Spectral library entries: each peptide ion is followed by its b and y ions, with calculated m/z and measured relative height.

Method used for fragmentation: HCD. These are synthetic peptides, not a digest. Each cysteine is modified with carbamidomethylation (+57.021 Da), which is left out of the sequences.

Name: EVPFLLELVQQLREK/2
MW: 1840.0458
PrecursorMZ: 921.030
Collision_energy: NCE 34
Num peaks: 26
147.113 3 y1+
229.118 14 b2+
276.155 1 y2+
326.171 6 b3+
432.257 19 y3+
473.239 5 b4+
545.341 15 y4+
571.830 4 y9++
586.324 9 b5+
628.372 6 y10++
673.399 24 y5+
684.914 12 y11++
699.408 6 b6+
758.448 6 y12++
801.458 54 y6+
806.975 62 y13++
828.450 2 b7+
856.509 3 y14++
900.526 67 y7+
941.534 2 b8+
1013.610 73 y8+
1142.653 100 y9+
1255.737 88 y10+
1368.821 36 y11+
1515.889 14 y12+
1612.942 20 y13+

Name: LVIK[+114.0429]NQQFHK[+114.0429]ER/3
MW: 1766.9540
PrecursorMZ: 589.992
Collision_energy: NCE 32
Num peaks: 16
175.119 15 y1+
213.160 44 b2+
304.162 13 y2+
342.183 5 y4++
415.717 3 y5++
543.776 4 y7++
546.299 21 y3+
600.797 46 y8++
683.358 34 y4+
721.866 89 y9++
778.408 100 y10++
827.942 24 y11++
830.427 29 y5+
958.485 16 y6+
1086.544 15 y7+
1200.587 31 y8+

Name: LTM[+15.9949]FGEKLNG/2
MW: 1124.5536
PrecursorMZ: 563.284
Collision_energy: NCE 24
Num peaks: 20
190.082 29 y2+
215.139 38 b2+
303.166 5 y3+
362.174 23 b3+
412.205 2 b7++
431.261 10 y4+
456.218 100 y8++
468.747 4 b8++
506.742 63 y9++
509.243 13 b4+
525.768 33 b9++
560.304 7 y5+
566.264 2 b5+
617.325 55 y6+
695.307 9 b6+
764.394 72 y7+
823.402 8 b7+
911.429 44 y8+
936.486 23 b8+
1012.477 11 y9+

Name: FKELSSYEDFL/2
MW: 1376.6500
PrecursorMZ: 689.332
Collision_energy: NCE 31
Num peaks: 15
132.102 42 y1+
276.171 22 b2+
279.170 64 y2+
394.197 3 y3+
405.213 15 b3+
492.737 5 b8++
518.297 26 b4+
523.240 3 y4+
550.251 22 b9++
605.329 16 b5+
692.361 10 b6+
855.425 14 b7+
984.467 15 b8+
1099.494 100 b9+
1246.563 15 b10+

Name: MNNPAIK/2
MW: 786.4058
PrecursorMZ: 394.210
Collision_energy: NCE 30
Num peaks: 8
147.113 49 y1+
246.091 71 b2+
260.197 42 y2+
331.234 14 y3+
360.134 12 b3+
428.287 100 y4+
542.330 51 y5+
656.373 82 y6+

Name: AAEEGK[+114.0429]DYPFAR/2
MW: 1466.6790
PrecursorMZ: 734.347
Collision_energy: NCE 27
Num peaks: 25
143.081 25 b2+
175.119 14 y1+
246.156 10 y2+
272.124 20 b3+
393.224 9 y3+
401.167 11 b4+
458.188 4 b5+
490.277 100 y4+
505.756 5 y7++
534.267 15 y8++
598.788 17 y9++
653.341 61 y5+
663.310 26 y10++
698.828 22 y11++
700.326 18 b6+
768.367 71 y6+
815.353 15 b7+
978.416 22 b8+
1010.505 21 y7+
1067.527 80 y8+
1075.469 2 b9+
1196.569 31 y9+
1222.537 3 b10+
1293.575 4 b11+
1325.612 9 y10+

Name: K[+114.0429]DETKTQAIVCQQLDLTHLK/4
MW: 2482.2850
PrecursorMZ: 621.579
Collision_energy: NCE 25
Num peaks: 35
147.113 10 y1+
260.197 9 y2+
363.711 6 y6++
397.256 6 y3+
409.206 4 b6++
410.223 5 b10+++
420.253 13 y7++
463.566 13 b11+++
473.235 6 b7++
484.282 7 y8++
498.303 13 y4+
506.252 18 b12+++
508.754 17 b8++
548.939 27 b13+++
556.303 9 y14+++
565.296 54 b9++
586.633 10 b14+++
611.388 21 y5+
614.830 84 b10++
628.327 5 y10++
666.366 5 y17+++
677.861 9 y11++
694.846 35 b11++
709.381 7 y18+++
726.414 100 y6+
742.039 7 b18+++
758.875 30 b12++
769.922 12 y13++
779.734 6 b19+++
822.904 45 b13++
839.499 72 y7+
879.446 6 b14++
967.557 18 y8+
1016.501 7 b8+
1129.585 5 b9+

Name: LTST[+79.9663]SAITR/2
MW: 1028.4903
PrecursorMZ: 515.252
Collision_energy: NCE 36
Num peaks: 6
175.119 29 y1+
215.139 6 b2+
276.167 19 y2+
389.251 30 y3+
460.288 51 y4+
547.320 100 y5+

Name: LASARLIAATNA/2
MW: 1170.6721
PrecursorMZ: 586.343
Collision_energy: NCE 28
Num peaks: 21
185.128 54 b2+
204.098 100 y2+
272.160 5 b3+
305.146 51 y3+
363.237 5 b7++
376.183 15 y4+
398.756 21 b8++
434.274 26 b9++
447.220 18 y5+
484.798 18 b10++
499.299 10 b5+
541.819 13 b11++
612.383 21 b6+
725.467 90 b7+
796.504 69 b8+
829.489 3 y8+
867.541 100 b9+
900.526 5 y9+
968.589 79 b10+
987.558 21 y10+
1058.595 5 y11+

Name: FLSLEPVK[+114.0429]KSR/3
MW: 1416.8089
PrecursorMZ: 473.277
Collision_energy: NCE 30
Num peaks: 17
175.119 3 y1+
261.160 14 b2+
262.151 5 y2+
316.696 2 y4++
348.192 2 b3+
366.230 2 y5++
390.246 6 y3+
414.756 72 y6++
461.276 1 b4+
479.277 14 y7++
535.819 11 y8++
579.336 100 y9++
632.384 9 y4+
635.878 21 y10++
731.452 5 y5+
828.505 63 y6+
957.548 15 y7+

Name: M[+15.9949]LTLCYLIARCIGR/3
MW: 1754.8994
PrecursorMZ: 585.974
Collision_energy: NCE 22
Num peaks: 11
261.127 27 b2+
362.174 8 b3+
366.700 2 y6++
423.242 5 y7++
475.258 1 b4+
479.784 4 y8++
561.316 12 y9++
641.331 26 y10++
697.873 33 y11++
748.397 100 y12++
804.939 10 y13++

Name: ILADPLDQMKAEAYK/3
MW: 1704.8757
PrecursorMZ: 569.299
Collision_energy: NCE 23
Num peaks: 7
227.175 20 b2+
298.213 2 b3+
413.239 3 b4+
647.329 34 y11++
704.842 13 y12++
740.361 100 y13++
796.903 21 y14++